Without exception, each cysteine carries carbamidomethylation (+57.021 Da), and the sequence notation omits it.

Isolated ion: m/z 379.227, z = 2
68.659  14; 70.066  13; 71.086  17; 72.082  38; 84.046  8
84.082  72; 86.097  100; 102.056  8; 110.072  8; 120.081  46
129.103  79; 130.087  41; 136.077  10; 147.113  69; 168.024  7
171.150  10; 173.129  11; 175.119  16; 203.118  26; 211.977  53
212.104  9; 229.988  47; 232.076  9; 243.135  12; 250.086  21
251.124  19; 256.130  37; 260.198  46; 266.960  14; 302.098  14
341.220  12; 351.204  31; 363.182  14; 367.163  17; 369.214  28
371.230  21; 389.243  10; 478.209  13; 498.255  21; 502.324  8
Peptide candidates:
1) TGPLELK	0.45
2) TGPIELK	0.45
Observed mass: 756.439 Da
Peak annotations, taking the likeliest candidate:
68.659  14 [?]; 70.066  13 [immonium P]; 71.086  17 [?]; 72.082  38 [?]; 84.046  8 [immonium E-H2O]
84.082  72 [immonium K-NH3]; 86.097  100 [immonium L/I]; 102.056  8 [immonium E]; 110.072  8 [?]; 120.081  46 [?]
129.103  79 [y1-H2O]; 130.087  41 [y1-NH3]; 136.077  10 [?]; 147.113  69 [y1]; 168.024  7 [?]
171.150  10 [?]; 173.129  11 [?]; 175.119  16 [?]; 203.118  26 [?]; 211.977  53 [?]
212.104  9 [?]; 229.988  47 [?]; 232.076  9 [?]; 243.135  12 [int LE]; 250.086  21 [?]
251.124  19 [?]; 256.130  37 [b3]; 260.198  46 [y2]; 266.960  14 [?]; 302.098  14 [?]
341.220  12 [a4]; 351.204  31 [b4-H2O]; 363.182  14 [?]; 367.163  17 [?]; 369.214  28 [b4]
371.230  21 [y3-H2O]; 389.243  10 [y3]; 478.209  13 [?]; 498.255  21 [b5]; 502.324  8 [y4]

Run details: Species of origin: Arabidopsis thaliana. Protein cleavage by trypsin. These spectra were measured on Q Exactive.